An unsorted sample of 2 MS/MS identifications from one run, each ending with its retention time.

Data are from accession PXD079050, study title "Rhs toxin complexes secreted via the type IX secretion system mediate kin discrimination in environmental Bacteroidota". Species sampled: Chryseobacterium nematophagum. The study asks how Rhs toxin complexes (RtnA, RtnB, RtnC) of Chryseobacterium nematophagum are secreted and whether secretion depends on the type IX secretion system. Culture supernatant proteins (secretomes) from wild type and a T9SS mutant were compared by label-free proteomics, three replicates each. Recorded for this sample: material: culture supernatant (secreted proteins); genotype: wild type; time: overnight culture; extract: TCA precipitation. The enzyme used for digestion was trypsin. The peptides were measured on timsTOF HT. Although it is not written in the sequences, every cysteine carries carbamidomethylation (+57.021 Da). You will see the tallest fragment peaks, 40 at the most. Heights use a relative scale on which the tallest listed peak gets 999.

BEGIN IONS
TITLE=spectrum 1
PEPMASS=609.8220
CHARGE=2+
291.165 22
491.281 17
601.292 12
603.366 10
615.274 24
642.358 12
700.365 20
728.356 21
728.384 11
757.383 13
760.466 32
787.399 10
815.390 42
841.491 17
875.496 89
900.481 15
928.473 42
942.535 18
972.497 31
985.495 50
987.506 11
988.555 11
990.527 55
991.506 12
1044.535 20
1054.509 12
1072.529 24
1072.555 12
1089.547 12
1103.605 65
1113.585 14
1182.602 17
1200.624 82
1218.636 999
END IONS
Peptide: DIDDRISLGSK 0.99
Explained peaks: 291.165 y3, 491.281 y5, 615.274 b5, 700.365 a6, 728.356 b6, 760.466 y7, 787.399 a7, 815.390 b7, 875.496 y8, 900.481 a8, 928.473 b8, 985.495 b9, 990.527 y9, 1044.535 a10, 1054.509 b10-H2O, 1072.529 b10, 1103.605 y10, 1218.636 precursor
Eluted at 39.1 min

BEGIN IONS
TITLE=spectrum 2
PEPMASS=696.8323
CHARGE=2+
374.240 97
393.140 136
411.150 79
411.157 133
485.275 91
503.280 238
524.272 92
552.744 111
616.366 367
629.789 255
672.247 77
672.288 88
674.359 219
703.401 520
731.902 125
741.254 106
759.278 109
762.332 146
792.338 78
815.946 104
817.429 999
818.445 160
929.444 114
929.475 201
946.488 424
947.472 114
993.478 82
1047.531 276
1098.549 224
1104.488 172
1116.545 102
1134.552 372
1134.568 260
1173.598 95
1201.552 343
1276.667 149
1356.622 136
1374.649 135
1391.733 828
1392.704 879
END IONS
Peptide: EESTQ(deam)NSLENIK 0.98
Explained peaks: 374.240 y3, 485.275 y4-H2O, 503.280 y4, 524.272 y9²⁺, 616.366 y5, 672.247 b6-H2O, 703.401 y6, 759.278 b7-H2O, 817.429 y7, 929.444 y8-NH3, 946.488 y8, 1047.531 y9, 1116.545 y10-H2O, 1134.568 y10
Eluted at 27.5 min